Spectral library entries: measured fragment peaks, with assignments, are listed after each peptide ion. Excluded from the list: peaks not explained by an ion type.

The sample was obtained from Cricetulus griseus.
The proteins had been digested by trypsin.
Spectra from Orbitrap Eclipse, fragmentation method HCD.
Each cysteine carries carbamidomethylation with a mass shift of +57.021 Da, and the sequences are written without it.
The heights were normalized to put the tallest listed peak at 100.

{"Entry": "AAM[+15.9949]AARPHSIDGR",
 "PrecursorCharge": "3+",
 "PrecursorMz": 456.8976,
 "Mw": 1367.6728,
 "peakList": [[143.082, 45, "b_2"], [175.119, 18, "y_1"], [232.140, 51, "y_2"], [290.118, 10, "b_3"], [382.193, 8, "y_7-H2O²⁺"], [409.542, 18, "y_11³⁺"], [433.217, 16, "y_12³⁺"], [435.564, 26, "precursor-CH4SO³⁺"], [450.900, 17, "precursor-H2O³⁺"], [504.770, 25, "y_9²⁺"], [531.276, 10, "y_10-H2O²⁺"], [540.287, 100, "y_10²⁺"], [547.281, 8, "y_5"], [581.808, 84, "y_11-CH4SO²⁺"], [613.813, 42, "y_11²⁺"], [617.325, 14, "y_12-CH4SO²⁺"], [649.320, 13, "y_12²⁺"], [781.396, 16, "y_7"]]}
How sure: high, 99%